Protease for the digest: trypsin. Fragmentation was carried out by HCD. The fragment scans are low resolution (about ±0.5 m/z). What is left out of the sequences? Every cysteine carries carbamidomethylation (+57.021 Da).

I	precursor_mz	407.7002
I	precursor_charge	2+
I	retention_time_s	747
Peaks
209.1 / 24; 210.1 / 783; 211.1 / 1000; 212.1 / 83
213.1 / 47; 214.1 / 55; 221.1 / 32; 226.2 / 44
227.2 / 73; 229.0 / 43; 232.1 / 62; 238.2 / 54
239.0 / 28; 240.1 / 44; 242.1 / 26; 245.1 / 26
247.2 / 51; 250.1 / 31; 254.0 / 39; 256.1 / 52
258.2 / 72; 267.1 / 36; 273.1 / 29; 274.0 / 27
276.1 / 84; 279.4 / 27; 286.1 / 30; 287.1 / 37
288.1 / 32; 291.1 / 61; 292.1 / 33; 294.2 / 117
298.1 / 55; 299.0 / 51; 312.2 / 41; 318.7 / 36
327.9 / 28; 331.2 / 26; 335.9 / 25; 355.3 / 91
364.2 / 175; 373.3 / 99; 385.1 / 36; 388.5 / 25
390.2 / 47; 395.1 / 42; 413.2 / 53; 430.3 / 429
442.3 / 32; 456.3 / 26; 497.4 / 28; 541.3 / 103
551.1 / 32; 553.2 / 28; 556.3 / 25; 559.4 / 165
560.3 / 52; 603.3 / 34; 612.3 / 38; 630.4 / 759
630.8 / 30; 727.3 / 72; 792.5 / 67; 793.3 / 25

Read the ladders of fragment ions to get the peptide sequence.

The precursor ion (m/z 407.7002, charge 2+) has a neutral mass of 813.386 Da.

y series, C-terminal end first, starting from the mass of water plus a proton (19.018):
y2 276.1: +257.1 = a gap (could be A + W, or C(+57.02) + P, or E + K/Q, or R + T, in either order)
y3 373.3: +97.2 = P
y4 430.3: +57.0 = G
y5 559.4: +129.1 = E
y6 630.4: +71.0 = A
y7 727.3: +96.9 = P
Going from the last y ion to the whole peptide (MH+): 87.1 = S

With a proton (1.007) as the starting point, the b ladder from the N-terminus reads:
b? 256.1: +255.1 = a gap (could be R + V, in either order)
b? 385.1: +129.0 = E
b? 442.3: +57.2 = G
MH+ minus water minus the last b ion: 354.1 = a gap, left open

These steps get as far as SPAEGP{257.1}, leaving the gaps open.

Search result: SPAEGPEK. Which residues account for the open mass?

- EK: calculated 257.138, observed 257.1
The peptide's calculated mass is 813.387 Da.

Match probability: 99%
Assigned peaks: 630.4 [y(6)], 430.3 [y(4)], 364.2 [y(7)^2], 559.4 [y(5)], 541.3 [y(5)-H2O], 373.3 [y(3)], 355.3 [y(3)-H2O or y(7)-H2O^2], 276.1 [y(2)], 727.3 [y(7)], 258.2 [y(2)-H2O], 238.2 [b(3)-H2O], 256.1 [b(3)], 560.3 [y(5) 13C], 612.3 [y(6)-H2O], 385.1 [b(4)], 442.3 [b(5)]